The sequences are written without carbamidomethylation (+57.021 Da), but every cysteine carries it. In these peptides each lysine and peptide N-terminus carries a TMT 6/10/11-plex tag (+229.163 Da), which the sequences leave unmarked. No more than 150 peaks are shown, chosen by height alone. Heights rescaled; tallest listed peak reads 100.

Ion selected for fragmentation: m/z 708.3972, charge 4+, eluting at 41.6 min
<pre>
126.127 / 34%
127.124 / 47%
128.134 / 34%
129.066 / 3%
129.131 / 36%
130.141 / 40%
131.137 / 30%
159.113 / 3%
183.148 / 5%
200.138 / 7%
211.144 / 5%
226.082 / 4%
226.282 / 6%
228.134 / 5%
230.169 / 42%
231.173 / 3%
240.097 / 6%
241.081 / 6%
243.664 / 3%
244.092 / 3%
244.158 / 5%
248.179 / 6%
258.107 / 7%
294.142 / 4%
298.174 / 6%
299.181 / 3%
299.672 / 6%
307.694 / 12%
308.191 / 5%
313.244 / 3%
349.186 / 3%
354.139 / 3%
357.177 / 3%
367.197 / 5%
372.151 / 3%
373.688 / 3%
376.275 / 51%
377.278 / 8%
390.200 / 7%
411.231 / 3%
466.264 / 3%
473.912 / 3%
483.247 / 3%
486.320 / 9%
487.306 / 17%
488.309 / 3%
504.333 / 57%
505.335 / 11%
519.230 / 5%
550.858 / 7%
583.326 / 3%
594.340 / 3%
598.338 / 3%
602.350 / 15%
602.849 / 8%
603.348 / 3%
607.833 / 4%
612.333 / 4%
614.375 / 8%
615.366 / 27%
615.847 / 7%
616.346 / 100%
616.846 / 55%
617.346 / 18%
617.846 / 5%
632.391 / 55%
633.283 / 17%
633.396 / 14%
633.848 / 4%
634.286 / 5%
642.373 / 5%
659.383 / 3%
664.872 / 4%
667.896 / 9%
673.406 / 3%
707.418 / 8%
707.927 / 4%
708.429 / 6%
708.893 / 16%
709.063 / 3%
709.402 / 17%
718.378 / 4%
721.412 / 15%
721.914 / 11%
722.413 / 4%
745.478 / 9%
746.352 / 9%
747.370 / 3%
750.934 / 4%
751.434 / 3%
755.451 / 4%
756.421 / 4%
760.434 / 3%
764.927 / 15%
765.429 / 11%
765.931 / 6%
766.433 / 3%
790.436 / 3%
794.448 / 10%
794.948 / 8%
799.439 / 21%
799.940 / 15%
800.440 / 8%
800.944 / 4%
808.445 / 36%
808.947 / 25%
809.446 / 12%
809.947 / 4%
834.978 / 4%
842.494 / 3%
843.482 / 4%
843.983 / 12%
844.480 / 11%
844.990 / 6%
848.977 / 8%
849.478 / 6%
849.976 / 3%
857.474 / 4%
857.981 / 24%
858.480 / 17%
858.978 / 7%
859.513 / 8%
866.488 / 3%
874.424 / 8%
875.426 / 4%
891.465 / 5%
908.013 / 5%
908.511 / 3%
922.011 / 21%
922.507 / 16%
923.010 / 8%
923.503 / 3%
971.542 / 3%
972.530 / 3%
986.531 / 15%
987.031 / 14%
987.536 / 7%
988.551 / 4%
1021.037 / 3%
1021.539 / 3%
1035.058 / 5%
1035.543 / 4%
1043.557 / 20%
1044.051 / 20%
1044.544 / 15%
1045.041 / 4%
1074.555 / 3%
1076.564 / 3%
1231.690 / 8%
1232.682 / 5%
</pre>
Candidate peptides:
1. CENIQKPLSSVQENIQQK: 99%
Calculated monoisotopic mass: 2829.5627 Da | Error: -1.1 ppm | Share of listed intensity explained: 78% | Backbone bonds with an ion: 15 of 17 | From protein: Kinesin-like protein KIF11 (KIF11, P52732) | Location: 740-757 | Organism: Homo sapiens | Measured neutral mass: 2829.560 Da | Order taken from the database: E2-N3, I4-Q5
Labelled peaks: y1 +K = 376.28, y2 +Q = 504.33, y3 +Q = 632.39, y4 +I = 745.48, y5 +N = 859.51, b1 +C = 390.20, b3 +EN = 633.28, b5 +IQ = 874.42, b6 +K = 1231.69, b6++ = 616.35, b7++ +P = 664.87, b8++ +L = 721.41, b9++ +S = 764.93, b10++ +S = 808.45, b11++ +V = 857.98, b12++ +Q = 922.01, b13++ +E = 986.53, b14++ +N = 1043.56, y2-H2O = 486.32, y2-NH3 = 487.31, y2-NH3++ = 244.16, y3-NH3 = 615.37, y3-NH3++ = 308.19, y5-NH3 = 842.49, y6-NH3 = 971.54, b6-NH3++ = 607.83, b9-NH3++ = 756.42, b10-H2O++ = 799.44, b11-H2O++ = 848.98, int PL-CO = 183.15, int NI-CO = 200.14, int PL = 211.14, int EN-H2O = 226.08, int NI = 228.13, int QE-H2O = 240.10, int EN = 244.09, int QE = 258.11, int PLS = 298.17, int QEN-H2O = 354.14, int ENI = 357.18, int QEN = 372.15, int PLSSVQ = 612.33, tag ion = 230.17, reporter = 126.13, reporter = 127.12, reporter = 128.13, reporter = 129.13, reporter = 130.14, reporter = 131.14, tag ion 13C = 231.17, y1 13C = 377.28, y2-NH3 13C = 488.31, y2 13C = 505.34, b6++ 13C = 616.85, b6++ 13C2 = 617.35, b6++ 13C3 = 617.85, y3 13C = 633.40, b3 13C = 634.29, b8++ 13C = 721.91, b8++ 13C2 = 722.41, b9++ 13C = 765.43, b9++ 13C2 = 765.93, b9++ 13C3 = 766.43, b10-H2O++ 13C = 799.94, b10-H2O++ 13C2 = 800.44, b10-H2O++ 13C3 = 800.94, b10++ 13C = 808.95, b10++ 13C2 = 809.45, b10++ 13C3 = 809.95, b11-H2O++ 13C = 849.48, b11-H2O++ 13C2 = 849.98, b11++ 13C = 858.48, b11++ 13C2 = 858.98, b5 13C = 875.43, b12++ 13C = 922.51, b12++ 13C2 = 923.01, b13++ 13C = 987.03, b13++ 13C2 = 987.54, b14++ 13C = 1044.05, b14++ 13C2 = 1044.54, b14++ 13C3 = 1045.04

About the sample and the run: The analysed material came from Homo sapiens. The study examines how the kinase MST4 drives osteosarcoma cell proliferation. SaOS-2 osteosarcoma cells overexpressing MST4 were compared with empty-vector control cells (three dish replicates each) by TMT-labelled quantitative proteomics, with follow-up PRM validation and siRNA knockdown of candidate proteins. Experimental condition: strain: SaOS-2; material: osteosarcoma cells; tmt mix: MST4 overexpression and empty vector control, three replicates each. Cleaved with trypsin. Fragmentation by HCD; spectra measured on Orbitrap Fusion.